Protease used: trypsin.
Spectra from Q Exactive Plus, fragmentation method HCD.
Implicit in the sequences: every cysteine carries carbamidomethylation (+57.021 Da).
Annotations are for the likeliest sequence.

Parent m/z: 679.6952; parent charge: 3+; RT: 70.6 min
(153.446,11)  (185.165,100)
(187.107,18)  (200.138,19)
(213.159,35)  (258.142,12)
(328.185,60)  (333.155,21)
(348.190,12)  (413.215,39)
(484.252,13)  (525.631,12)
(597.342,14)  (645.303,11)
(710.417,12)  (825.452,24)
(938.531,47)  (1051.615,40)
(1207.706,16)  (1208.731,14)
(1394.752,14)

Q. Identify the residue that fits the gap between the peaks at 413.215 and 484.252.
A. The interval measures 71.037 and matches alanine (A), residue mass 71.037.

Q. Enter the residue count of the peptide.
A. 19 residues.

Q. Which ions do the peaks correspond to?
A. 185.165 is a2, 213.159 is b2, 258.142 is y2-H2O, 328.185 is b3, 413.215 is y3, 484.252 is y4, 597.342 is y5, 710.417 is y6, 825.452 is y7, 938.531 is y8, 1051.615 is y9, 1207.706 is y11

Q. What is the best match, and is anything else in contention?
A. VLDVGCGEGVLLDLLAHEK 0.99

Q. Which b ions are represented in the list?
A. b2 and b3.

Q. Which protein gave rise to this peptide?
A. Methyltransferase (CCNA_00558, A0A0H3C502), residues 22 to 40.

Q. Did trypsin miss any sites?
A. Count: 0.

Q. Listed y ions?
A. y3, y4, y5, y6, y7, y8, y9 and y11.